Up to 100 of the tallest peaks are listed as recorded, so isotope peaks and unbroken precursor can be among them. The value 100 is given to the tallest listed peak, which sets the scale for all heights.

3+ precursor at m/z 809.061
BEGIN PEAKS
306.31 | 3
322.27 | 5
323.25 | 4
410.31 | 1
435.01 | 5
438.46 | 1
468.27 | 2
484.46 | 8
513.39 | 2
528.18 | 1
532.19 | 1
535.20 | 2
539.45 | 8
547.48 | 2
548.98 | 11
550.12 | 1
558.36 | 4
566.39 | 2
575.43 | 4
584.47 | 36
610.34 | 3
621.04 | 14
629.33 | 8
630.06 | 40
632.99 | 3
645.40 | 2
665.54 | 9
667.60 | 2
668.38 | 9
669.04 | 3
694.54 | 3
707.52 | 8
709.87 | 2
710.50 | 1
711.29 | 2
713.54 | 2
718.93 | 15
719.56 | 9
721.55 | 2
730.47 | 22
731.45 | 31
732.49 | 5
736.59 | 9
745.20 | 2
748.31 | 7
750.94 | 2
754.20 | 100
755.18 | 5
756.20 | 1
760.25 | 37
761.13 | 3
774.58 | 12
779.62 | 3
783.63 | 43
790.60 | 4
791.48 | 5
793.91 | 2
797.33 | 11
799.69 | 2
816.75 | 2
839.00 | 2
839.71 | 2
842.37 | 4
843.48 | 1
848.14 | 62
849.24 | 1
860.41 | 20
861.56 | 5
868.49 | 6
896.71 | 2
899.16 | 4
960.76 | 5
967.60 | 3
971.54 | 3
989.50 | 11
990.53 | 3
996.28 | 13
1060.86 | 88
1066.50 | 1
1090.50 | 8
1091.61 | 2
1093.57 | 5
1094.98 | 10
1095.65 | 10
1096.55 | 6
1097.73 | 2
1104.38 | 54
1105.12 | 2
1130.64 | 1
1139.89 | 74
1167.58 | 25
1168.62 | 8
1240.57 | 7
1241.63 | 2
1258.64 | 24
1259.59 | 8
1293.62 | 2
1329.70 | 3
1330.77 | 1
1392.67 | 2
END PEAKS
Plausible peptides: {"KSAEAAAPAAVEAPATEEPKAESAE": "99%"}
Modified residues: none | Chemical formula: C102H165N27O41 | Explained intensity: 73% | Bonds covered: 16 of 24 | Protein match: Large ribosomal subunit protein bL17 (rplQ, Q8A4A3) | Organism: Bacteroides thetaiotaomicron | Stretches of unproven order: K1-A6, P8-A9, P19-A21
Assignments: b11^2 at 484.46, b12^2 at 548.98, b6 at 558.36, b13^2 at 584.47, y12-H2O^2 at 621.04, b7 at 629.33, y12^2 at 630.06, b14^2 at 632.99, y13^2 at 665.54, b15^2 at 668.38, b22^3 at 707.52, b16^2 at 718.93, y7 at 731.45, y7 isotope at 732.49, b23^3 at 736.59, b24^3 at 760.25, b17-H2O^2 at 774.58, b17^2 at 783.63, b9 at 797.33, b18-H2O^2 at 839.00, y8-H2O at 842.37, y8-H2O isotope at 843.48, b18^2 at 848.14, y8 at 860.41, y8 isotope at 861.56, b10 at 868.49, y18^2 at 899.16, b11 at 967.60, y9-H2O at 971.54, y9 at 989.50, y9 isotope at 990.53, b21^2 at 996.28, b22^2 at 1060.86, y10 at 1090.50, y10 isotope at 1091.61, b23-H2O^2 at 1094.98, b23^2 at 1104.38, b24^2 at 1139.89, b13 at 1167.58, b13 isotope at 1168.62, y12-H2O at 1240.57, y12-H2O isotope at 1241.63, y12 at 1258.64, y12 isotope at 1259.59, y13 at 1329.70, y13 isotope at 1330.77

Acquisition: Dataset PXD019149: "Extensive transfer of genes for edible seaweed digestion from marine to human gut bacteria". Sample source (organism): Bacteroides thetaiotaomicron. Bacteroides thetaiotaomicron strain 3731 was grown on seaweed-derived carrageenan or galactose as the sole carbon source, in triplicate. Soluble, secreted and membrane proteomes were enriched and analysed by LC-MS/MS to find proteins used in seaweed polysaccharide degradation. Sample conditions: strain: 3731. The protease used was trypsin. How were the spectra acquired? On LTQ Orbitrap Classic, using CID. Fragment tolerance: 0.5 m/z.